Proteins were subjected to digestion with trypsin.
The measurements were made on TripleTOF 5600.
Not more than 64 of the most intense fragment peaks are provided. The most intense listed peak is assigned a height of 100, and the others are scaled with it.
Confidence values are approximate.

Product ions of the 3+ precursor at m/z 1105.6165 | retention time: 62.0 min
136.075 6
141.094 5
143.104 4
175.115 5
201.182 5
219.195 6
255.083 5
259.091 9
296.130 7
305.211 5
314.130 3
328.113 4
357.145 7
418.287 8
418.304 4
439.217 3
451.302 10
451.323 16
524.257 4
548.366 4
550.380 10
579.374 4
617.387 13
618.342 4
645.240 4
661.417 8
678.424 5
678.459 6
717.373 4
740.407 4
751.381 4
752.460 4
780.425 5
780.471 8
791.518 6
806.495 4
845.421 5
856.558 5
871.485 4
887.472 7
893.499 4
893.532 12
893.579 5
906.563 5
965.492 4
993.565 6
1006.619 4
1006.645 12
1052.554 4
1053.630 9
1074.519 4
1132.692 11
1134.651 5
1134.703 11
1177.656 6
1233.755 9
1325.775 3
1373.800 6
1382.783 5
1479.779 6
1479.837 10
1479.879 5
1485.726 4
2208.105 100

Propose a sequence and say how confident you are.
(+304.21)-LAQYILQVTGESIDPDTLFDIQVK(+304.21) (99%)

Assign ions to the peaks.
136.075  imm. Y
305.211  tag ion
328.113  int(DPD)
418.304  b1
451.323  y1
550.380  y2
617.387  b3
661.417  y3-NH3
678.459  y3
752.460  a4
780.471  b4
791.518  y4
893.532  b5
906.563  y5
1006.619  b6
1053.630  y6
1134.703  b7
1233.755  b8
1373.800  b10-H2O
1382.783  y9
1479.837  y10

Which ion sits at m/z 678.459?
The signal at m/z 678.459 corresponds to y3, namely the last 3 residues (QVK), charge 1+.

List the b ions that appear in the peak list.
b1, b3, b4, b5, b6, b7 and b8.

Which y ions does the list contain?
y1, y2, y3, y4, y5, y6, y9 and y10.